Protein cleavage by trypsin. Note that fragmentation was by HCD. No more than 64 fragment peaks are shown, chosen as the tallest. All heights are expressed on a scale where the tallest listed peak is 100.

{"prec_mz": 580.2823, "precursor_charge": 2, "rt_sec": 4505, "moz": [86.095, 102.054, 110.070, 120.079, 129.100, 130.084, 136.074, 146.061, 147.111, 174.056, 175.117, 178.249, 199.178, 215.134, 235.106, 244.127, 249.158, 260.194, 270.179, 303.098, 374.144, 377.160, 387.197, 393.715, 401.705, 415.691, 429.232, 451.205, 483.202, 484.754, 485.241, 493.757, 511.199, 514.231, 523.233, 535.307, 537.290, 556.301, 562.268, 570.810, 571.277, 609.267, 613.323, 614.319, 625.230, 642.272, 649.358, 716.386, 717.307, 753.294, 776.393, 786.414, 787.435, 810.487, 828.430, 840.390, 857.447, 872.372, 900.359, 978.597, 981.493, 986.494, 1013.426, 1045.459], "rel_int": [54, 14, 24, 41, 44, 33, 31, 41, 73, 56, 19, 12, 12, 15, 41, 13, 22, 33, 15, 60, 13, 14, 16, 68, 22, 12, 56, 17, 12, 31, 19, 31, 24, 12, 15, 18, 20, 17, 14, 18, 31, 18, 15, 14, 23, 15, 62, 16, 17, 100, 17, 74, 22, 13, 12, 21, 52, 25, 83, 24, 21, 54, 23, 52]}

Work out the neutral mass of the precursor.
The neutral mass is 1158.550 Da, from (m/z − 1.00728) × 2.

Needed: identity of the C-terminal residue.
K = lysine.

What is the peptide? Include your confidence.
(ac)-MEAHNQFLK
Est. probability: 99%

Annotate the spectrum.
| m/z | ion |
|---|---|
| 753.294 | b6 |
| 900.359 | b7 |
| 786.414 | y6 |
| 147.111 | y1 |
| 393.715 | y6^2 |
| 649.358 | y5 |
| 303.098 | b2 |
| 174.056 | b1 |
| 429.232 | y7^2 |
| 86.095 | L/I immonium |
| 986.494 | y8 |
| 857.447 | y7 |
| 129.100 | y1-18 |
| 146.061 | a1 |
| 120.079 | F immonium |
| 260.194 | y2 |
| 130.084 | y1-17 |
| 484.754 | y8-18^2 |
| 571.277 | precursor-18^2 |
| 493.757 | y8^2 |
| 110.070 | H immonium |
| 511.199 | b4 |
| 625.230 | b5 |
| 1013.426 | b8 |
| 485.241 | y8-17^2 |
| 102.054 | E immonium |
| 377.160 | b6^2 |
| 374.144 | b3 |

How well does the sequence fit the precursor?
Since the calculated m/z is 580.2819, the error works out to +0.7 ppm.

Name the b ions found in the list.
b1, b2, b3, b4, b5, b6, b7 and b8.

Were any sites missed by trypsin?
No, none.

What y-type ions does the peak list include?
y1, y2, y5, y6, y7 and y8.